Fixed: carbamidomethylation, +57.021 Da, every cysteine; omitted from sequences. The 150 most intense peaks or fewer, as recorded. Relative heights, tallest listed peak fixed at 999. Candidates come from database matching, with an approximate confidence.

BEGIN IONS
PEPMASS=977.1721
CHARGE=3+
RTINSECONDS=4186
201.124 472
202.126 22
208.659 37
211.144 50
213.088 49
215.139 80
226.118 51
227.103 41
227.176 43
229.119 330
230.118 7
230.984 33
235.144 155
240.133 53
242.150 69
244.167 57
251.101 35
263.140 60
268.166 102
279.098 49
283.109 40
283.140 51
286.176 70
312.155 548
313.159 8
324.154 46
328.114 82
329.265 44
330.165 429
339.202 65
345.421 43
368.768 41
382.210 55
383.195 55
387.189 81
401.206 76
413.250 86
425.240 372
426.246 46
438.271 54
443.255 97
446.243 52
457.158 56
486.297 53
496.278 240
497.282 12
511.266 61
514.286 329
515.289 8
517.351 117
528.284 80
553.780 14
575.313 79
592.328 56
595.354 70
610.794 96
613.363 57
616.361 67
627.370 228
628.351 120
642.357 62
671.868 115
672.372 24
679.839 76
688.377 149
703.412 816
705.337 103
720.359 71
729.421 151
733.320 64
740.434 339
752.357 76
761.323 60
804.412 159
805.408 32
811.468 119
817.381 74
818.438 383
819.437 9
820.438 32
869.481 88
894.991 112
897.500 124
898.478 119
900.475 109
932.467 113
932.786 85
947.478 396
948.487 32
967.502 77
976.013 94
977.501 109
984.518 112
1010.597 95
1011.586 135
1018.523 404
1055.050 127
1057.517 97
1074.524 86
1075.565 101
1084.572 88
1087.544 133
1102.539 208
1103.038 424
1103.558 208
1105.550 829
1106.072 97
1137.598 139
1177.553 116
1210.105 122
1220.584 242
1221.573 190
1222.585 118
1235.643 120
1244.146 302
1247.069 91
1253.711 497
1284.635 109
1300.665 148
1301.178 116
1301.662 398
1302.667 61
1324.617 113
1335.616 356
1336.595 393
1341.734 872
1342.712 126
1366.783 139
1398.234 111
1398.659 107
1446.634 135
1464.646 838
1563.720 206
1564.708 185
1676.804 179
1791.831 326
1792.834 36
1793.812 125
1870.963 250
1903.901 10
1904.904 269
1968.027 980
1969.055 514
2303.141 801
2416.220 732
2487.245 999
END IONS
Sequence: DITIALVGNKLDLVEDDSAEDGETLRK - 0.99
PTMs: none; Calculated monoisotopic mass: 2928.4928 Da; Precursor error: +0.6 ppm; Backbone bonds with an ion: 20 of 26; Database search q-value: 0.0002; Protein: Rab family GTPase (VPS21, Q59X89); Residues: 115-141
Fragment annotation:
* 201.124 = a2+
* 202.126 = a2+ 13C
* 215.139 = int(IT)
* 229.119 = b2+
* 268.166 = int(TIA-H2O)
* 286.176 = int(TIA)
* 312.155 = b3-H2O+
* 313.159 = b3-H2O+ 13C
* 330.165 = b3+
* 401.206 = y7-NH3++
* 413.250 = int(GNKL)
* 425.240 = b4-H2O+
* 426.246 = b4-H2O+ 13C
* 443.255 = b4+
* 486.297 = a5+
* 496.278 = b5-H2O+
* 497.282 = b5-H2O+ 13C
* 514.286 = b5+
* 515.289 = b5+ 13C
* 517.351 = y4+
* 610.794 = y11++
* 627.370 = b6+
* 703.412 = y6+
* 818.438 = y7+
* 819.437 = y7+ 13C
* 897.500 = b9+
* 947.478 = y8+
* 948.487 = y8+ 13C
* 1018.523 = y9+
* 1087.544 = y10-H2O+
* 1102.539 = y20++
* 1103.038 = y20++ 13C
* 1105.550 = y10+
* 1220.584 = y11+
* 1235.643 = y23-NH3++
* 1244.146 = y23++
* 1253.711 = b12+
* 1300.665 = y24++
* 1301.178 = y24++ 13C
* 1335.616 = y12+
* 1342.712 = y25-NH3++
* 1366.783 = b13+
* 1446.634 = y13-H2O+
* 1464.646 = y13+
* 1563.720 = y14+
* 1676.804 = y15+
* 1791.831 = y16+
* 1792.834 = y16+ 13C
* 1904.904 = y17+
* 2303.141 = y21+
* 2416.220 = y22+
* 2487.245 = y23+

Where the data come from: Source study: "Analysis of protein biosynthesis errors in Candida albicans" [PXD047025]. Origin (species): Candida albicans. The peptides result from digestion with trypsin. Which instrument? Q Exactive.